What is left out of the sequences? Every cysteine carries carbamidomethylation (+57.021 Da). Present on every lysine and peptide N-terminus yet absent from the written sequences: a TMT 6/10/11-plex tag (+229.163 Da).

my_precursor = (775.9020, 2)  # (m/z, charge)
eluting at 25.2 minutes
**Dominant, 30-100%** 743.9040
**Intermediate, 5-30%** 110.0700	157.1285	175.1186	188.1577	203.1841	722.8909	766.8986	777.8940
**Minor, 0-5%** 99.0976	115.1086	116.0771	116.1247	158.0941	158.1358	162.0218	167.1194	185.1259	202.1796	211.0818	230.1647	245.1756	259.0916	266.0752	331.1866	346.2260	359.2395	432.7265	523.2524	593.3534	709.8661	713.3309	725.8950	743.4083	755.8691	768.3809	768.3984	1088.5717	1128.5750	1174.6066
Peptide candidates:
- M[Oxidation]SGGALTAEELAR [0.55]
- another sequence or form [0.45]
Precursor neutral mass: 1549.789 Da
Peak assignments: 158.0941 [y1-17]; 175.1186 [y1]; 359.2395 [y3]; 743.9040 [prec-64^2+]; 766.8986 [prec-18^2+]; 1128.5750 [b10-64]; 1174.6066 [y12]

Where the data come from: Recorded for this sample: organism: Haematococcus pluvialis; material: extracellular vesicles from culture medium; treatment: high light (350 µmol/m2/s) and sodium acetate (45 mM) stress; extract: exosome protein extraction kit, tryptic peptides; method: TMT labelling, HPLC fractionation, LC-MS/MS. The proteins had been digested by trypsin.